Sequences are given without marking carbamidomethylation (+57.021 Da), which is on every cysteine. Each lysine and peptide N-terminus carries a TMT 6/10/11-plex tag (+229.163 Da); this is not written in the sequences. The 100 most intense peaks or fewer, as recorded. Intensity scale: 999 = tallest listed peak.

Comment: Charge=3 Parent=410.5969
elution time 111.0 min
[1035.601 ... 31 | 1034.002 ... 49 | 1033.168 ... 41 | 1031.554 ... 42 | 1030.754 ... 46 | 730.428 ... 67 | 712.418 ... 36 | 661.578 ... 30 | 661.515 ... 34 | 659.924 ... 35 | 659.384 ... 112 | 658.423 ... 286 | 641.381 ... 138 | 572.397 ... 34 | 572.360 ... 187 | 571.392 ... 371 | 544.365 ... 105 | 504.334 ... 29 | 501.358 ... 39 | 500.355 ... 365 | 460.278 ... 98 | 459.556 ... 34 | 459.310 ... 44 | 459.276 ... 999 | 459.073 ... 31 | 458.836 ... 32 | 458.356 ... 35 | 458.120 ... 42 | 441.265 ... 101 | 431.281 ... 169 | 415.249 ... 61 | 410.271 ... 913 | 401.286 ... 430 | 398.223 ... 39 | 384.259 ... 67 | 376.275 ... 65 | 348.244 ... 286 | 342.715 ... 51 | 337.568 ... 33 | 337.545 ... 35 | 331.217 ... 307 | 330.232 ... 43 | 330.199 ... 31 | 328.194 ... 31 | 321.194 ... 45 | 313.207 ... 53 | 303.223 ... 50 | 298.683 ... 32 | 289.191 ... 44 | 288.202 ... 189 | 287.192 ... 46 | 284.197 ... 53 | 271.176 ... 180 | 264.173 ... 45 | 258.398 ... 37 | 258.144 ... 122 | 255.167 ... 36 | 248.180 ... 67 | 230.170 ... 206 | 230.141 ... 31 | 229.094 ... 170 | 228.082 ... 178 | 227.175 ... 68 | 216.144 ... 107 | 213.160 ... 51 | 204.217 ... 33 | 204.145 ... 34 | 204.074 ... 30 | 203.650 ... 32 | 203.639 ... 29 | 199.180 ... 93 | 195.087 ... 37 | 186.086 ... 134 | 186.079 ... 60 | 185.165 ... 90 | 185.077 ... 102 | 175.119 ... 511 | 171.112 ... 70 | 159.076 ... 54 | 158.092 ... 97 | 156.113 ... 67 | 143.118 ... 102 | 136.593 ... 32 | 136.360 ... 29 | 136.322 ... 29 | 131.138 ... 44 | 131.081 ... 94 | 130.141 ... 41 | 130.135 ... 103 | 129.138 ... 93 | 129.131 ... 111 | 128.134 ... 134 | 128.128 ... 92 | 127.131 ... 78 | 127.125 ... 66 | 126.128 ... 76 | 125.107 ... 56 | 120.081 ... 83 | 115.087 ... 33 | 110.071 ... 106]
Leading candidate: TQLSAVLLR [very high]
Calculated monoisotopic mass: 1228.7706 Da; Mass error: -1.4 ppm; Share of listed intensity explained: 62%; Bond coverage: 8 of 8; Source protein: Intercellular adhesion molecule 1 (Icam1, P13597); Protein positions: 143-151; Species: Mus musculus; Precursor neutral mass: 1228.769 Da
What each peak is:
  175.119 y1
  288.202 y2
  401.286 y3
  500.355 y4
  571.392 y5
  658.423 y6
  331.217 b1
  459.276 b2
  572.360 b3
  730.428 b5
  158.092 y1-NH3
  271.176 y2-NH3
  384.259 y3-NH3
  441.265 b2-H2O
  641.381 b4-H2O
  712.418 b5-H2O
  303.223 a1
  431.281 a2
  544.365 a3
  131.081 SA-CO internal
  143.118 AV-CO internal
  159.076 SA internal
  171.112 AV internal
  185.165 VL-CO internal
  199.180 LL-CO internal
  213.160 VL internal
  227.175 LL internal
  258.144 SAV internal
  284.197 AVL internal
  230.170 whole tag
  126.128 reporter ion
  127.125 reporter ion
  127.131 reporter ion
  128.128 reporter ion
  128.134 reporter ion
  129.131 reporter ion
  129.138 reporter ion
  130.135 reporter ion
  130.141 reporter ion
  131.138 reporter ion
  460.278 b2 13C
  501.358 y4 13C
  572.397 y5 13C

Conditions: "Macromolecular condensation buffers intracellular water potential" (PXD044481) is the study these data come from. The sample comes from Mus musculus. Experimental condition: material: primary lung fibroblasts; tmt channels: control, hypoosmotic, hyperosmotic, low temperature, high temperature (duplicates) mixed in one run. Enzyme used for proteolysis: trypsin. Mass spectrometer: Q Exactive. Fragmentation method: HCD.